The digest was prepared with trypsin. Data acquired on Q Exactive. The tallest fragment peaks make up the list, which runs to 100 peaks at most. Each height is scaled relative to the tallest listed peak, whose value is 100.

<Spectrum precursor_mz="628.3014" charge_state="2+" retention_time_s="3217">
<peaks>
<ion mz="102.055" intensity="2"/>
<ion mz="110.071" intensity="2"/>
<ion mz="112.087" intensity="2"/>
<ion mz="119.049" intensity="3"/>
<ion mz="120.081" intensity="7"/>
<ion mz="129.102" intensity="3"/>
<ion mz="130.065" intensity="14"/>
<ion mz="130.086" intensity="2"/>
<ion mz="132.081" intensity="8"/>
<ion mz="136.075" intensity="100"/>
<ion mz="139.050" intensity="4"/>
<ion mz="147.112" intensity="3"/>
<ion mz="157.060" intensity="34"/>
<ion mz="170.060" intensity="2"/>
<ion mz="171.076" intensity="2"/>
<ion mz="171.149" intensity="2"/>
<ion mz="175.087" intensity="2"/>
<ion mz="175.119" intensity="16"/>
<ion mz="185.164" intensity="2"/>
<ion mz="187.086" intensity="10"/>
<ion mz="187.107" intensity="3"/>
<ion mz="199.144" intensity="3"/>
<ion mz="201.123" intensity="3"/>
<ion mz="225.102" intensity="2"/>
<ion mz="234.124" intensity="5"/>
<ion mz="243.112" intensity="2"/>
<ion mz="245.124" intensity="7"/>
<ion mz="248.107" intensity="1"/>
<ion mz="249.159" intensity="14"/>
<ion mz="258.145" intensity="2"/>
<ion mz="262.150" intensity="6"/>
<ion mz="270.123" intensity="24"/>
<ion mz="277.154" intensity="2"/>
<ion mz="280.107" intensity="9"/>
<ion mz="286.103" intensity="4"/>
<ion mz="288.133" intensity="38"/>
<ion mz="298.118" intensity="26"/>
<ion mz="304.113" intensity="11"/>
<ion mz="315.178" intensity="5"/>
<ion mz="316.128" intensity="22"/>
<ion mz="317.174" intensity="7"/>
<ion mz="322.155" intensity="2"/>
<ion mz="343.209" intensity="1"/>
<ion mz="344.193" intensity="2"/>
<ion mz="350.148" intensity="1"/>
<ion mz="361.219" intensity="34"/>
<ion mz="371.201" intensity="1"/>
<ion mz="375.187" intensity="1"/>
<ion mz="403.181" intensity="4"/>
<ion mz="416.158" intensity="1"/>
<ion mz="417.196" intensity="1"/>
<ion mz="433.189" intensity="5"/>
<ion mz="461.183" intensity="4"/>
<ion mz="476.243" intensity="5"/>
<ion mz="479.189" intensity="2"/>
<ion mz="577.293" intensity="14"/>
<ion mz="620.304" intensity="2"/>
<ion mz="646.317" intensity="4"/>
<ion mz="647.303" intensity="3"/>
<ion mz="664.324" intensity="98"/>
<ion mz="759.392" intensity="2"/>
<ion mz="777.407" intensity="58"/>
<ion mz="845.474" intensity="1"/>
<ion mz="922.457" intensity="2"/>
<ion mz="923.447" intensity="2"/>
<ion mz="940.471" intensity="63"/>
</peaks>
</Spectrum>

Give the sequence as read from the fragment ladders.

The precursor's neutral mass is 1254.588 Da, given m/z 628.3014 and charge 2+.

y ions read from the C-terminal end; the starting point is water plus a proton (19.018):
y1 175.119: +156.101 = R
y2 262.150: +87.031 = S
y3 361.219: +99.069 = V
y4 476.243: +115.024 = D
y5 577.293: +101.050 = T
y6 664.324: +87.031 = S
y7 777.407: +113.083 = L/I
y8 940.471: +163.064 = Y
Last y ion to MH+: 315.12 = possibly E + W (order not shown)

b series read N-terminus first; origin at a proton (1.007):
b2 316.128: +315.121 = possibly E + W (order not shown)
b3 479.189: +163.061 = Y

What the steps support is <gap 315.121>YLSTDVSR; they leave the rest open. Read L as L or I.

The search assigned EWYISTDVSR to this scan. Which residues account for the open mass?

EW weighs 315.122, for the gap of 315.121.
The peptide's calculated mass is 1254.588 Da.

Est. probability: 99%
Annotated peaks: 102.055 -> a1 | 112.087 -> R-NH3 immonium | 136.075 -> Y immonium | 175.119 -> y1 | 187.107 -> internal-VS | 201.123 -> internal-IS | 245.124 -> y2-NH3 | 249.159 -> internal-YI-CO | 262.150 -> y2 | 277.154 -> internal-YI | 286.103 -> internal-STD-H2O | 288.133 -> a2 | 298.118 -> b2-H2O | 304.113 -> internal-STD | 316.128 -> b2 | 322.155 -> internal-WY-CO | 343.209 -> y3-H2O | 344.193 -> y3-NH3 | 350.148 -> internal-WY | 361.219 -> y3 | 403.181 -> internal-STDV | 417.196 -> internal-ISTD | 461.183 -> b3-H2O | 476.243 -> y4 | 479.189 -> b3 | 577.293 -> y5 | 646.317 -> y6-H2O | 647.303 -> y6-NH3 | 664.324 -> y6 | 759.392 -> y7-H2O | 777.407 -> y7 | 922.457 -> y8-H2O | 923.447 -> y8-NH3 | 940.471 -> y8